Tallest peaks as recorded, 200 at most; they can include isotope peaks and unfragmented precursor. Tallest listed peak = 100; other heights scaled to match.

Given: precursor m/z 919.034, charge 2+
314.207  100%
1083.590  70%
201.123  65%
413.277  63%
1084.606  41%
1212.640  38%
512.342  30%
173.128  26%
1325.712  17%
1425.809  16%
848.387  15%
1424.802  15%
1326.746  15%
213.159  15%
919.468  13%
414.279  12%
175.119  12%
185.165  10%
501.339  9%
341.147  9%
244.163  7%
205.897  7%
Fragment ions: 501.34 -> y(5), 1083.59 -> y(10), 1212.64 -> y(11), 1325.71 -> y(12), 1424.80 -> y(13), 201.12 -> b(2), 314.21 -> b(3), 413.28 -> b(4), 512.34 -> b(5), 173.13 -> a(2), 185.17 -> int LV-CO, 213.16 -> int LV, 341.15 -> int PDQ, 414.28 -> b(4) isotope, 1425.81 -> y(13) isotope
Putative peptide: SILVVIEPDQLEGLALK [very likely, 90%]
Calculated monoisotopic mass: 1836.0608 Da
Matched intensity: 82%
Bond coverage: 7 of 16
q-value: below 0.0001
From protein: UspA domain-containing protein (PA1789, Q9I2V3)
Position in protein: 6-22
Observed mass: 1836.053 Da
Order not fixed by the main ion series: S1-I2, P8-E12, G13-K17

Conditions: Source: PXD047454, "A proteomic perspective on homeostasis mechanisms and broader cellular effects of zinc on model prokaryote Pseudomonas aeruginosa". In terms of species, the sample is from Pseudomonas aeruginosa PAO1. Recorded for this sample: material: cells; medium: M9 minimal medium; time: 16 h (mid-log phase). The digesting enzyme was trypsin. The instrument was Q Exactive.